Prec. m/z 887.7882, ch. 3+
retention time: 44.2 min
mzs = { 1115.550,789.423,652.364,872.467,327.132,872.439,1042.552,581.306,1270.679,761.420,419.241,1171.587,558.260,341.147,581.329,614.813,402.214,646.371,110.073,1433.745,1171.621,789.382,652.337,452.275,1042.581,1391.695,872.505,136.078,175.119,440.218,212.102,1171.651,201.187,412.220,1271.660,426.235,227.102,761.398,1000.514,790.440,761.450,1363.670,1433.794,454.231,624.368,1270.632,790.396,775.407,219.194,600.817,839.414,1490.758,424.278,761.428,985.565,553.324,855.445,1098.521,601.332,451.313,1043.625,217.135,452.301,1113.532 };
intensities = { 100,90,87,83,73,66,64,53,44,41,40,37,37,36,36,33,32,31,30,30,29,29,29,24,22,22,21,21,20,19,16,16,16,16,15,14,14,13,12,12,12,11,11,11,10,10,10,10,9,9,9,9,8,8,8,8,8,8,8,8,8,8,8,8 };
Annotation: [(175.12, "y1 +R"), (419.24, "y3 +PF"), (646.37, "y5 +NI"), (775.41, "y6 +E"), (872.47, "y7 +P"), (985.57, "y8 +L"), (1042.58, "y9 +G"), (1171.62, "y10 +E"), (1270.68, "y11 +V"), (1433.75, "y12 +Y"), (452.28, "b1 +[iTRAQ8plex]-F"), (581.33, "b2 +E"), (652.36, "b3 +A"), (789.42, "b4 +H"), (1000.51, "b6 +PN"), (1115.55, "b7 +D"), (614.81, "b8++ +L"), (1391.70, "b9 +Y"), (1490.76, "b10 +V"), (402.21, "y3-NH3"), (855.45, "y7-NH3"), (1098.52, "b7-NH3"), (424.28, "a1"), (553.32, "a2"), (624.37, "a3"), (761.43, "a4"), (212.10, "int. PN"), (227.10, "int. PE"), (327.13, "int. PND"), (341.15, "int. PEN"), (440.22, "int. PNDL"), (454.23, "int. LPEN"), (110.07, "Imm-H"), (136.08, "Imm-Y")]
Peptide call: [iTRAQ8plex]-FEAHPNDLYVEGLPENIPFR
Chance of being right: 0.99
Runners-up: none
Molecular formula: C116[13C]7H181N30[15N]O35 | Calculated monoisotopic mass: 2660.3542 Da | Mass error: -4.3 ppm | Bonds covered: 16 of 19 | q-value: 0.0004 | Source protein: General transcription factor IIi (GTF2I, A0ABI7YDT9) | Observed mass: 2660.343 Da | Order not fixed by the main ion series: P5-N6, N16-I17, P18-F19

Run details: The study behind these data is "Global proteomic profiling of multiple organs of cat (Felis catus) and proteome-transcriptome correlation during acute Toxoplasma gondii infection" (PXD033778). Biological source: Felis catus. Experimental condition: time: 7 days post-infection. Protein cleavage by trypsin. Tandem mass spectra were obtained on TripleTOF 5600.